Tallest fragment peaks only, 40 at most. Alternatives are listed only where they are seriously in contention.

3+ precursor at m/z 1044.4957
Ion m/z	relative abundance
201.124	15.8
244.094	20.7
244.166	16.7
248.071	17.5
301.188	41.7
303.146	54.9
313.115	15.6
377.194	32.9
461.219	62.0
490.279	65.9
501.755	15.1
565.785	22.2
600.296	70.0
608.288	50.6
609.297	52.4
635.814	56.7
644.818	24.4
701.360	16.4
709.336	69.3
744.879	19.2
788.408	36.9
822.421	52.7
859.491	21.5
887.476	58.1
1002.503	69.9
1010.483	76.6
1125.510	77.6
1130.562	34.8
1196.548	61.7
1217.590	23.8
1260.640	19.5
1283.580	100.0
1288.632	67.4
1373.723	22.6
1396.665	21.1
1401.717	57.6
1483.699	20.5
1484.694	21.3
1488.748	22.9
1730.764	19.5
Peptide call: (+57.02)-YRLPSNVDQSALSC(+57.02)SLSADGMLTFC(+57.02)GPK (0.65)
Fragment assignments: 1283.580 [y12], 1125.510 [y10], 1010.483 [y9], 600.296 [b10-H2O^2], 1002.503 [b8], 709.336 [y6], 1288.632 [b11], 490.279 [b3], 461.219 [y4], 1196.548 [y11], 887.476 [b7], 1401.717 [b12], 635.814 [b11-H2O^2], 822.421 [y7], 609.297 [b10^2], 608.288 [y5], 301.188 [y3], 788.408 [b6], 1130.562 [b9], 377.194 [b2], 644.818 [b11^2], 1217.590 [b10], 1488.748 [b13], 1373.723 [a12], 565.785 [b9^2], 1484.694 [y14 isotope], 1396.665 [y13], 244.094 [internal DQ], 1483.699 [y14], 1730.764 [y16], 1260.640 [a11], 744.879 [b13^2], 248.071 [internal SC(+57.02)], 244.166 [y2], 701.360 [b12^2], 201.124 [internal LS], 501.755 [b8^2]

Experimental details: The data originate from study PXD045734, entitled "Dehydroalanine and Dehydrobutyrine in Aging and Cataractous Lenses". The sample was obtained from Homo sapiens. Sample details: material: lens fiber cells; extract: urea-insoluble fraction. The digest was prepared with trypsin. Measured on Q Exactive (HCD).